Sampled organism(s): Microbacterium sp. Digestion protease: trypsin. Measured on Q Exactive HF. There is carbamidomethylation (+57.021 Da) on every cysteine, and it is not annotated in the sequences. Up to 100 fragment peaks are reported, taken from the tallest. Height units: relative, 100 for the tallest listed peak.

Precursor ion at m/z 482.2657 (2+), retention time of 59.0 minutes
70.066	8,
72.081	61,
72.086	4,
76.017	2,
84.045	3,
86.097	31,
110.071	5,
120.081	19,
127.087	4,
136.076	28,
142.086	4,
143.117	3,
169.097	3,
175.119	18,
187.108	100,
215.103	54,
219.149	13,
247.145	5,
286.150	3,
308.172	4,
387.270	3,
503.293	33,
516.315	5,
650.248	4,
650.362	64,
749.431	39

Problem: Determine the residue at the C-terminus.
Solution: That is arginine (R).

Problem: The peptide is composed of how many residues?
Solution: A total of 8 residues.

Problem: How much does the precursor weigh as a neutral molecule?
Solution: The m/z less the proton mass (1.00728), all multiplied by 2, is 962.517 Da.

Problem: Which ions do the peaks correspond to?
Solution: 187.108 is a2, 650.362 is y5, 72.081 is immonium V, 215.103 is b2, 749.431 is y6, 503.293 is y4, 86.097 is immonium L/I, 120.081 is immonium F, 175.119 is y1, 219.149 is internal VF-CO, 247.145 is internal VF, 84.045 is immonium Q-NH3, 286.150 is y2-NH3

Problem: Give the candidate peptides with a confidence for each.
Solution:
#1 DVVFSLQR | 99%

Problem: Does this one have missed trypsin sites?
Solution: None present.

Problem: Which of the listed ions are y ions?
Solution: y1, y4, y5 and y6.